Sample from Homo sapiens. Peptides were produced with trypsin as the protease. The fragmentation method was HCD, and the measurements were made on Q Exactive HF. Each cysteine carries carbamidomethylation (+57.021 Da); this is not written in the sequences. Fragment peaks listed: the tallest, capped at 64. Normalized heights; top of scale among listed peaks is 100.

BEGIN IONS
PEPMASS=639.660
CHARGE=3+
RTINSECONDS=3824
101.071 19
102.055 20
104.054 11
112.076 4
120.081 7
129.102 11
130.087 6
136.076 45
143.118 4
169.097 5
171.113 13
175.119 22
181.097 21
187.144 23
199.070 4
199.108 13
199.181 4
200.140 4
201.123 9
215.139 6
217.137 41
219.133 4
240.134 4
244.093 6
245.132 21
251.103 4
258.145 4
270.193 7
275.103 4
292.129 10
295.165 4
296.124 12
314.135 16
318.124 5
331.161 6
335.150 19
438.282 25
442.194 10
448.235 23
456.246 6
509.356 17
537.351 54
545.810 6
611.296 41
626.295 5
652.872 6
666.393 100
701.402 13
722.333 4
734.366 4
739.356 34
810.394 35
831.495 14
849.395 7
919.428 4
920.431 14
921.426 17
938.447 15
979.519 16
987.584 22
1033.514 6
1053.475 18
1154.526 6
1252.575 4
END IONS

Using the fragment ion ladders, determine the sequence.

The precursor's neutral mass is 1915.958 Da, given m/z 639.660 and charge 3+.

The y series goes from the C-terminus, and its starting value is water plus a proton (19.018):
y1 175.119: +156.101 = R
y2 335.150: +160.031 = C(+57.02)
y3 448.235: +113.085 = L/I
y4 611.296: +163.061 = Y
y5 739.356: +128.060 = Q
y6 810.394: +71.038 = A
y7 938.447: +128.053 = Q
y8 1053.475: +115.028 = D
y9 1154.526: +101.051 = T
The last y ion falls 762.44 short of MH+, which corresponds to a gap, not read here

The b ions, taken from the N-terminus, build up from a proton (1.007):
b2 270.193: +269.186 = possibly L/I + R
b4 438.282: +168.089 = possibly A + P
b5 537.351: +99.069 = V
b6 666.393: +129.042 = E
b ion 979.519: +313.126 = a gap, not read here

Joining the ladders at b 666.393 and y 1154.526: 97.05 = P

Sequence with mass gaps: <gap 269.186><gap 168.089>VEPTDQAQYLCR. Mass does not tell L from I, so L stands for either.

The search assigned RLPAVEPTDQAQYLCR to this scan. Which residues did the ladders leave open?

269.186: RL, 269.185 by calculation
168.089: PA, 168.090 by calculation
Total: 1915.957 Da calculated, 1915.958 Da from the precursor.

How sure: 99%
Fragment annotation: [(175.119, "y1"), (335.150, "y2"), (448.235, "y3"), (611.296, "y4"), (739.356, "y5"), (810.394, "y6"), (938.447, "y7"), (1053.475, "y8"), (1154.526, "y9"), (626.295, "y10^2"), (270.193, "b2"), (438.282, "b4"), (537.351, "b5"), (666.393, "b6"), (979.519, "b9"), (318.124, "y2-17"), (722.333, "y5-17"), (921.426, "y7-17"), (509.356, "a5"), (143.118, "AV-28 internal"), (169.097, "PA internal"), (171.113, "AV internal"), (181.097, "PT-18 internal"), (199.108, "PT internal"), (244.093, "DQ internal"), (292.129, "QY internal"), (296.124, "PTD-18 internal"), (314.135, "PTD internal"), (442.194, "PTDQ internal"), (101.071, "immonium Q"), (102.055, "immonium E"), (136.076, "immonium Y")]